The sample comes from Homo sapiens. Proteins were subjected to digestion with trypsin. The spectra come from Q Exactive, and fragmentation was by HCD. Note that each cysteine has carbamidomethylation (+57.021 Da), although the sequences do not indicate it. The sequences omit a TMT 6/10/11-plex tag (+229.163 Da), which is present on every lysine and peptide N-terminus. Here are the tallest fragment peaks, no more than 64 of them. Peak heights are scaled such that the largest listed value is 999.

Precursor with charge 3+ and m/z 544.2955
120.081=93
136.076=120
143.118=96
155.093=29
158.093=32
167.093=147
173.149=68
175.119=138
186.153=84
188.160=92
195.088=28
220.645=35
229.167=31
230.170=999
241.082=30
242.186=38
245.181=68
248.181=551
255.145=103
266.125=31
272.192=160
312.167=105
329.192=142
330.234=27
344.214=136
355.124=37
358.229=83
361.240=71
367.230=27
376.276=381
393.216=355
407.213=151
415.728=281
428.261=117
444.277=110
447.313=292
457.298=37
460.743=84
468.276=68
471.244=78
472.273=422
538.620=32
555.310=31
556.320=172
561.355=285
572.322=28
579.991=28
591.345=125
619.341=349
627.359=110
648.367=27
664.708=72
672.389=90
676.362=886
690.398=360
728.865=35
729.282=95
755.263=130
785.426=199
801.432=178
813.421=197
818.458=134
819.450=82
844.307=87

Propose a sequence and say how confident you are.
NQFGHQENAK
Confidence in the match: 99%

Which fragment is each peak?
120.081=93 [imm(F)]
136.076=120 [?]
143.118=96 [?]
155.093=29 [?]
158.093=32 [?]
167.093=147 [int(GH-28)]
173.149=68 [?]
175.119=138 [?]
186.153=84 [?]
188.160=92 [?]
195.088=28 [int(GH)]
220.645=35 [?]
229.167=31 [?]
230.170=999 [cleaved tag]
241.082=30 [?]
242.186=38 [?]
245.181=68 [?]
248.181=551 [?]
255.145=103 [?]
266.125=31 [int(HQ)]
272.192=160 [?]
312.167=105 [?]
329.192=142 [?]
330.234=27 [?]
344.214=136 [b1]
355.124=37 [?]
358.229=83 [?]
361.240=71 [?]
367.230=27 [?]
376.276=381 [y1]
393.216=355 [?]
407.213=151 [b5^2]
415.728=281 [?]
428.261=117 [?]
444.277=110 [a2]
447.313=292 [y2]
457.298=37 [?]
460.743=84 [?]
468.276=68 [?]
471.244=78 [b6^2]
472.273=422 [b2]
538.620=32 [prec-17^3]
555.310=31 [?]
556.320=172 [?]
561.355=285 [y3]
572.322=28 [?]
579.991=28 [?]
591.345=125 [a3]
619.341=349 [b3]
627.359=110 [?]
648.367=27 [a4]
664.708=72 [?]
672.389=90 [y4-18]
676.362=886 [b4]
690.398=360 [y4]
728.865=35 [?]
729.282=95 [?]
755.263=130 [?]
785.426=199 [a5]
801.432=178 [y5-17]
813.421=197 [b5]
818.458=134 [y5]
819.450=82 [?]
844.307=87 [?]